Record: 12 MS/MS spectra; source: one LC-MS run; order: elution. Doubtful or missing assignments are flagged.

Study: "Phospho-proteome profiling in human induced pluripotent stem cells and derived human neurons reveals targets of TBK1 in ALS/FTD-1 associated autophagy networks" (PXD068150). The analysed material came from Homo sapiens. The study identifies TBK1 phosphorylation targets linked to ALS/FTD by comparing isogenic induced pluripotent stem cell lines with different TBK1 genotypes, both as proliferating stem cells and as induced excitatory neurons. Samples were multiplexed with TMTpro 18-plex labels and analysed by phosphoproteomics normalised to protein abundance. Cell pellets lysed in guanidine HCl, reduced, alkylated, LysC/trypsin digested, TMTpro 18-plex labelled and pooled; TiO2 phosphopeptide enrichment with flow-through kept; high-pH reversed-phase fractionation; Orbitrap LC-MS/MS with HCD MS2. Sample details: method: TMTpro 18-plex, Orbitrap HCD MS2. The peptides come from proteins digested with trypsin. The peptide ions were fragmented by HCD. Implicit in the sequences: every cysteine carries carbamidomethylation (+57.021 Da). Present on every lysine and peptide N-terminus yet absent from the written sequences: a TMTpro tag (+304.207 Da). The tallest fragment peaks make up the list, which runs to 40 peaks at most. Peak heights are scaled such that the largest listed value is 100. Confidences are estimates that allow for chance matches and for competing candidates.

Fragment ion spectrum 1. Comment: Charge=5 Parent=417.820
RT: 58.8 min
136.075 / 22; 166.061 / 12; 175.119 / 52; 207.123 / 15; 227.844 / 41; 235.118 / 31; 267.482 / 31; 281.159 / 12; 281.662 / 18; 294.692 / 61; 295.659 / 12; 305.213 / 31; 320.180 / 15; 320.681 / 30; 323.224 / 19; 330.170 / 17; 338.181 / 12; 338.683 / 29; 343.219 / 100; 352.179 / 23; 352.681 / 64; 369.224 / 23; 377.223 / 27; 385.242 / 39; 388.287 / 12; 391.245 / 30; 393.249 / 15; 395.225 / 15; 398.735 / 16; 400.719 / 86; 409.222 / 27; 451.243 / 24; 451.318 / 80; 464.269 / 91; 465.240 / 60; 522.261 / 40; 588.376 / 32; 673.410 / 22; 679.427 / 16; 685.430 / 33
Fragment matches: 451.318 y1 +K; 588.376 y2 +H; 294.692 y2++; 685.430 y3 +P; 343.219 y3++; 464.269 y6++ +GGQ; 400.719 b4++; 267.482 b4+++; 465.240 b5++ +E; 522.261 b6++ +N; 398.735 y4-NH3++; 207.123 int(PH-CO); 235.118 int(PH); 305.213 tag ion
Candidate: RHSDENDGGQPHK, probability 0.99

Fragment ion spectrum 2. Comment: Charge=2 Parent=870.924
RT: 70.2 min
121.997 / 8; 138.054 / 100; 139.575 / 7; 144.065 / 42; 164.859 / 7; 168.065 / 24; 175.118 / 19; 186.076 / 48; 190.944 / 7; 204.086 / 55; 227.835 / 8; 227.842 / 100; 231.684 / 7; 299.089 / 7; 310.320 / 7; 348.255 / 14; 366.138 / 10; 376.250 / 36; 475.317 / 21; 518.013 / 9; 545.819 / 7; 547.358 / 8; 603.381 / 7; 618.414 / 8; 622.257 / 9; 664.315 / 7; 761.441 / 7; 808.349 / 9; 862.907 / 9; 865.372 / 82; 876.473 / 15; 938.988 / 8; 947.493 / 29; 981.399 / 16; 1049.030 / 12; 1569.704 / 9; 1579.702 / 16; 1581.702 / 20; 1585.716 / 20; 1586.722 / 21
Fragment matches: 175.118 y1 +R; 808.349 y9; 865.372 y10 +G; 376.250 b1 +A; 475.317 b2 +V; 603.381 b3 +Q; 761.441 b5 +GT; 876.473 b6 +D; 348.255 a1
Candidate: AVQGTDGGGGSNSSSR, probability 0.90

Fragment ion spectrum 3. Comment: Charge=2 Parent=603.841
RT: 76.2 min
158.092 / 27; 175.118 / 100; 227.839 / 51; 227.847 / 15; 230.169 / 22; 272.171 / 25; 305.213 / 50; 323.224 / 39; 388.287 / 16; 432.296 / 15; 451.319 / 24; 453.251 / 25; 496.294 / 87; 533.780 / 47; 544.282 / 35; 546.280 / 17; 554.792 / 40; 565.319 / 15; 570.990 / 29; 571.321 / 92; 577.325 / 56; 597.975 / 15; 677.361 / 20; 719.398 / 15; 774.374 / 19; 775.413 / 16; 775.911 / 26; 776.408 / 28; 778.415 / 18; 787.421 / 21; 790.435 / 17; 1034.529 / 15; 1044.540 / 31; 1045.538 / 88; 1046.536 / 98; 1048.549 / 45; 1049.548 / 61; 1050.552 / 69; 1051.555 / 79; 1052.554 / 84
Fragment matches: 175.118 y1 +R; 719.398 b4; 790.435 b5 +A; 158.092 y1-NH3; 305.213 tag ion
Candidate: ASQQAIER, probability 0.90

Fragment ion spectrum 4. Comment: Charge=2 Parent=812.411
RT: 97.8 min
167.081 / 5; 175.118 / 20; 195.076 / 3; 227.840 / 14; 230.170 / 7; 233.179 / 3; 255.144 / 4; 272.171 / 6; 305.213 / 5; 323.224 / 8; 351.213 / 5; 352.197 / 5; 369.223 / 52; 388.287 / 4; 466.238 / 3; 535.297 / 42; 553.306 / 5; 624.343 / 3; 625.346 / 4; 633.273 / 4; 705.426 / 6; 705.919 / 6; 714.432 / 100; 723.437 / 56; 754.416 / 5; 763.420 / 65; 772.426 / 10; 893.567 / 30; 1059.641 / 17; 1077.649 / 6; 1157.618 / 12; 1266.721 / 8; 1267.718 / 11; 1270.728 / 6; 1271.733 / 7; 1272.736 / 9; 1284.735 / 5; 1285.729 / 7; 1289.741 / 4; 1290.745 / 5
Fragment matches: 175.118 y1 +R; 272.171 y2 +P; 369.223 y3 +P; 633.273 y5 +PS[Phospho]; 255.144 y2-NH3; 351.213 y3-H2O; 352.197 y3-NH3; 535.297 y5-H3PO4; 893.567 b3-H3PO4; 1157.618 b5-H3PO4; 763.420 precursor-H3PO4++; 305.213 tag ion
Candidate: SKS[Phospho]PS[Phospho]PPR, probability 0.95 / S[Phospho]KSPS[Phospho]PPR, probability 0.05
Too few site-determining ions to place the modification firmly.

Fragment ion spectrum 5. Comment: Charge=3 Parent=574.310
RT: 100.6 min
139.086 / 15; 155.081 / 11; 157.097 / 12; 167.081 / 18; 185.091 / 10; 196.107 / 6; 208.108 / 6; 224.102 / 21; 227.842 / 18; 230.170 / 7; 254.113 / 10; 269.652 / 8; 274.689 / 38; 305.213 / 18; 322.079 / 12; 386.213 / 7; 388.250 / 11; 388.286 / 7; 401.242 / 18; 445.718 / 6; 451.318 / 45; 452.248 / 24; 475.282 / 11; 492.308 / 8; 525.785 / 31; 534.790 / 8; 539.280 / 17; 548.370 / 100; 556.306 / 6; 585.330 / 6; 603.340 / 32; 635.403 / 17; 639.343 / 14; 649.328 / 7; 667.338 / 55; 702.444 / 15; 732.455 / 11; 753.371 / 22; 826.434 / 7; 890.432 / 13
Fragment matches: 451.318 y1 +K; 548.370 y2 +P; 274.689 y2++; 702.444 y4 +PG; 753.371 b4; 890.432 b5 +H; 445.718 b5++; 305.213 tag ion
Candidate: GFEDHEPGPK, probability 0.99

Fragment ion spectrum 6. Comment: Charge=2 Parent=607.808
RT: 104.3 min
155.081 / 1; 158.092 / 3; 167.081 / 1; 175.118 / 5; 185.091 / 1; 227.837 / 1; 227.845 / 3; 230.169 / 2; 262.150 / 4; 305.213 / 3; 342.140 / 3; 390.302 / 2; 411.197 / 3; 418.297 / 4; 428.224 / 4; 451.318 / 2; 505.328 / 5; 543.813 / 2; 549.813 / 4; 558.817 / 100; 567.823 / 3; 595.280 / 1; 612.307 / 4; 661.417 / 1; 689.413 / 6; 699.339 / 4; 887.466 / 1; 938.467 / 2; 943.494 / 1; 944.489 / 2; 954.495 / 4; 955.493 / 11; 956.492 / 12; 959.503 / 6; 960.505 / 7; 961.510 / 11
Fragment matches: 175.118 y1 +R; 262.150 y2 +S; 418.297 b1 +L; 505.328 b2 +S; 689.413 b4 +PS; 158.092 y1-NH3; 428.224 y4-H3PO4; 612.307 y6-H3PO4; 699.339 y7-H3PO4; 390.302 a1; 661.417 a4; 558.817 precursor-H3PO4++; 167.081 int(SP-H2O); 185.091 int(SP); 305.213 tag ion
Candidate: LSPSPS[Phospho]SR, probability 0.85 / LSPSPSS[Phospho]R, probability 0.05
Too few site-determining ions to place the modification firmly.

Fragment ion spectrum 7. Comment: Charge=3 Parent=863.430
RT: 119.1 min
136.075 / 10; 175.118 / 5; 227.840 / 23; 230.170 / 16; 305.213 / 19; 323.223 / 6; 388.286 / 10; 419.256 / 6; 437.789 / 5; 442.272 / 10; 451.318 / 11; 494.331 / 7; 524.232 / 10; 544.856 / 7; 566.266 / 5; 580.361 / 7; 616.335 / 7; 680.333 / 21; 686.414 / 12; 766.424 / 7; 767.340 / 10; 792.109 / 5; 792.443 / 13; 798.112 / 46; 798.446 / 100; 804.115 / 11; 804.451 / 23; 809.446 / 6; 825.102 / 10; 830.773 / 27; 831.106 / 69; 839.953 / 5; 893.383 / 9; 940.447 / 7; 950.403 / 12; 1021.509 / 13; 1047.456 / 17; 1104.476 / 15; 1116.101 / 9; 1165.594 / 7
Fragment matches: 451.318 y1 +K; 580.361 y2 +E; 766.424 y4 +GE; 442.272 b1 +H; 437.789 b2++ +K; 494.331 b3++ +L; 544.856 b4++ +T; 940.447 b11++; 1021.509 y7-H3PO4; 686.414 b7-H3PO4++; 830.773 precursor-H3PO4+++; 305.213 tag ion; 831.106 precursor-H3PO4+++ isotope
Candidate: HKLTVS[Phospho]DGES[Phospho]GEEK, probability 0.98

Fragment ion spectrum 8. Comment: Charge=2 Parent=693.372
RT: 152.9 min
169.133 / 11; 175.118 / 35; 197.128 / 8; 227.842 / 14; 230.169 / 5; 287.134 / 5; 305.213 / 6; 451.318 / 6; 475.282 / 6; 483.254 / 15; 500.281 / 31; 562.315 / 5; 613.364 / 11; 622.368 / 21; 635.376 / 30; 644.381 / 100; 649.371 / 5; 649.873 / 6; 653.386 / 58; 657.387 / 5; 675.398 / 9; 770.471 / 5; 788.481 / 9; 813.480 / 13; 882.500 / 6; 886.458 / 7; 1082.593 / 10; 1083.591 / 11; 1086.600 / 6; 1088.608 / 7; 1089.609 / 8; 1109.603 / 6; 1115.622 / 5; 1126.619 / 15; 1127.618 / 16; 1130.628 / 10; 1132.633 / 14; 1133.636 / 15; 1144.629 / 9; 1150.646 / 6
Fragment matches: 175.118 y1 +R; 500.281 y4 +PVE; 613.364 y5 +I; 813.480 y7 +SI; 886.458 b5; 287.134 y2-NH3; 483.254 y4-NH3; 882.500 y8-H3PO4; 475.282 b2-H3PO4; 562.315 b3-H3PO4; 675.398 b4-H3PO4; 788.481 b5-H3PO4; 644.381 precursor-H3PO4++; 169.133 int(PV-CO); 197.128 int(PV); 305.213 tag ion
Candidate: TS[Phospho]SIIPVER, probability 0.75 / T[Phospho]SSIIPVER, probability 0.10 / TSS[Phospho]IIPVER, probability 0.10
Too few site-determining ions to place the modification firmly.

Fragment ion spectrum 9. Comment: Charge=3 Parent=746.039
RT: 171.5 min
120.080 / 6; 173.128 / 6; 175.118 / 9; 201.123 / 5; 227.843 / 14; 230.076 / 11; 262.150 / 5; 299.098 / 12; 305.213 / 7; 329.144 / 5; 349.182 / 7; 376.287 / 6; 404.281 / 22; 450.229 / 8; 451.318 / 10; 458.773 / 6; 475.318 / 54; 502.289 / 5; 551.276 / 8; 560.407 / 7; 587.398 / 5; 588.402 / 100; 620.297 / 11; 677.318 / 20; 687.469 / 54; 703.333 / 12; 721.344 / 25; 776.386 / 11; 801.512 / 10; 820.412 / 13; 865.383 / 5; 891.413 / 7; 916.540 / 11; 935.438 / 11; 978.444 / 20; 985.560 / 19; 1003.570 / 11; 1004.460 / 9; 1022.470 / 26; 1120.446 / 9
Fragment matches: 175.118 y1 +R; 262.150 y2 +S; 349.182 y3 +S; 450.229 y4 +T; 551.276 y5 +T; 1120.446 y10; 404.281 b1 +V; 475.318 b2 +A; 588.402 b3 +L; 687.469 b4 +V; 801.512 b5 +N; 916.540 b6 +D; 1003.570 b7 +S; 620.297 y6-H3PO4; 721.344 y7-H3PO4; 820.412 y8-H3PO4; 935.438 y9-H3PO4; 1022.470 y10-H3PO4; 985.560 b7-H2O; 376.287 a1; 560.407 a3; 173.128 int(SL-CO); 201.123 int(SL); 230.076 int(ND); 329.144 int(VND); 305.213 tag ion
Candidate: VALVNDSLSDVTS[Phospho]TTSSR, probability 0.85 / VALVNDSLSDVT[Phospho]STTSSR, probability 0.10
Too few site-determining ions to place the modification firmly.

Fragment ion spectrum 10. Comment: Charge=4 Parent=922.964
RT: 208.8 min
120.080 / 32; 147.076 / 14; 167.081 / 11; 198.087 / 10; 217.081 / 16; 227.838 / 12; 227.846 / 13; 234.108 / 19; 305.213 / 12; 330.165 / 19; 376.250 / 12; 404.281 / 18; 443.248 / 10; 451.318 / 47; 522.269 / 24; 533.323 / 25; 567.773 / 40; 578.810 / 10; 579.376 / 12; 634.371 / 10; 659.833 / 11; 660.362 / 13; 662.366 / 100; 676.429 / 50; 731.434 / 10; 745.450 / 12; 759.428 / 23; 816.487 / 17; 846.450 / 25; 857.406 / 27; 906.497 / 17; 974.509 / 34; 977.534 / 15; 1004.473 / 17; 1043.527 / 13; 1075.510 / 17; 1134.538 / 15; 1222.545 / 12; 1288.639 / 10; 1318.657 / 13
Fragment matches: 451.318 y1 +K; 579.376 y2 +Q; 676.429 y3 +P; 404.281 b1 +V; 533.323 b2 +E; 662.366 b3 +E; 846.450 b5 +PS; 974.509 b6 +Q; 1134.538 b7 +C; 1318.657 b9 +LA; 745.450 y4-H3PO4; 816.487 y5-H3PO4; 1288.639 y9-H3PO4; 634.371 a3; 217.081 int(SE); 330.165 int(ISE); 443.248 int(ISEL); 305.213 tag ion
Candidate: VEEPSQCLASGTAISELIIEDNNAS[Phospho]PQK, probability 0.99

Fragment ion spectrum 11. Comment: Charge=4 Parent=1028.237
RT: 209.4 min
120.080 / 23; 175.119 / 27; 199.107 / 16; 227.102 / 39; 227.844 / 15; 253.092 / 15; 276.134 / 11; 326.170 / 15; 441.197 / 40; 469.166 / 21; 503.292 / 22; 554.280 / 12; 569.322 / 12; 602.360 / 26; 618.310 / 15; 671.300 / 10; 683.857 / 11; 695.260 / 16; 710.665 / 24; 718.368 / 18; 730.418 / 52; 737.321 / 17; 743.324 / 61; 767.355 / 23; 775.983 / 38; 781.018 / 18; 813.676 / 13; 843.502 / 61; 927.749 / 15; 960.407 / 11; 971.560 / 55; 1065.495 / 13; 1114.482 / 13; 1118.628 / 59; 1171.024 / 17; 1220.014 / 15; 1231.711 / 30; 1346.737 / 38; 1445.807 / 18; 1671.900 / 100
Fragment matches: 175.119 y1 +R; 503.292 y4 +NTL; 602.360 y5 +V; 730.418 y6 +Q; 843.502 y7 +L; 971.560 y8 +Q; 1118.628 y9 +F; 1231.711 y10 +L; 1346.737 y11 +D; 1445.807 y12 +V; 1671.900 y14 +PE; 618.310 b5++; 775.983 b15+++; 1220.014 b16++ +I; 813.676 b16+++; 960.407 b20+++; 569.322 b5-H3PO4++; 683.857 b8-H3PO4++; 767.355 b9-H3PO4++; 1114.482 b15-H3PO4++; 1171.024 b16-H3PO4++; 199.107 int(PE-CO); 227.102 int(PE); 253.092 int(HD); 276.134 int(FQ); 326.170 int(DIP); 441.197 int(PEVD); 469.166 int(HDTD); 554.280 int(PEVDL); 695.260 int(PEHDTD); 120.080 imm. F
Candidate: KTS[Phospho]DDGGDS[Phospho]PEHDTDIPEVDLFQLQVNTLR, probability 0.70 / KT[Phospho]SDDGGDS[Phospho]PEHDTDIPEVDLFQLQVNTLR, probability 0.30
Too few site-determining ions to place the modification firmly.

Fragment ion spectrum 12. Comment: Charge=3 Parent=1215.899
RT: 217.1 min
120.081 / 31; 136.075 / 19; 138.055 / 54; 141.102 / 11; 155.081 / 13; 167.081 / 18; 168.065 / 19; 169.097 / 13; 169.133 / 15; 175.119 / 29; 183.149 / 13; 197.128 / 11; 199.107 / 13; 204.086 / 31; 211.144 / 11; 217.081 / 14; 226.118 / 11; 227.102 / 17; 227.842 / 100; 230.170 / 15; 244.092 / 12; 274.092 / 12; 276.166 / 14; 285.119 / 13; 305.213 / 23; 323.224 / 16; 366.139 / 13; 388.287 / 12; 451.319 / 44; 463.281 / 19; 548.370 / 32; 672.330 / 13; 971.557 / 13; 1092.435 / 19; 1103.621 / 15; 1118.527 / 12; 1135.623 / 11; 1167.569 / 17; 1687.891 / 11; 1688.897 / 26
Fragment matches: 175.119 y1 +R; 971.557 y8; 1687.891 y14; 1092.435 b9-H3PO4; 136.075 imm. Y; 305.213 tag ion
Candidate: GSDDDGGDS[Phospho]PVQDIDTPEVDLYQLQVNTLR, probability 0.45 / GS[Phospho]DDDGGDSPVQDIDTPEVDLYQLQVNTLR, probability 0.10 / none of these, probability 0.45
Too few site-determining ions to place the modification firmly.